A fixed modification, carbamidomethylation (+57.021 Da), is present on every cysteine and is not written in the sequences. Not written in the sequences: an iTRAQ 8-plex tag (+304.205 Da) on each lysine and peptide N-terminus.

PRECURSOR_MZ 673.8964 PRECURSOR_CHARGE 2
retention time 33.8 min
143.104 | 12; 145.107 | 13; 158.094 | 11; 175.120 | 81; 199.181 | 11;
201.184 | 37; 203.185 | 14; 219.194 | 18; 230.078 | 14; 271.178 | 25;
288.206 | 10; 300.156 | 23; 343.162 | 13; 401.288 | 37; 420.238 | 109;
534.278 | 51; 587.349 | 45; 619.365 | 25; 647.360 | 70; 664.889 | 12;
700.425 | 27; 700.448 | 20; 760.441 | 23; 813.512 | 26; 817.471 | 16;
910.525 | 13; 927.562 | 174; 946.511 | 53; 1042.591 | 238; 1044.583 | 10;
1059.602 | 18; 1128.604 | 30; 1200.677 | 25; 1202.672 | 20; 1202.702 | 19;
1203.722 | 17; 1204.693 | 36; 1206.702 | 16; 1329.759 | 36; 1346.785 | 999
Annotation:
158.094 y1-NH3
175.120 y1
271.178 y2-NH3
288.206 y2
300.156 internal IGE
401.288 y3
420.238 b1
534.278 b2
587.349 y5
619.365 a3
647.360 b3
664.889 precursor-H2O^2+
700.425 y6
760.441 b4
813.512 y7
817.471 b5
910.525 y8-NH3
927.562 y8
946.511 b6
1042.591 b7-NH3
1059.602 b7
1346.785 precursor
Best match: DNLIGEIIR
ID confidence: 0.99
Alternative assignments: none
Theoretical neutral mass: 1345.7872 Da | Precursor error: -6.7 ppm | Explained intensity: 85% | From protein: V-type proton ATPase catalytic subunit A (Ahy_A04g021649, A0A445DLJ6)

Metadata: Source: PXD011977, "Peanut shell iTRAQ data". The sample was taken from Arachis hypogaea. Experimental condition: run type: fraction series; material: shell; extract: high-pH reversed-phase peptide fraction; itraq channels: mixed treatment conditions. Digestion: trypsin. MS/MS acquired on TripleTOF 5600.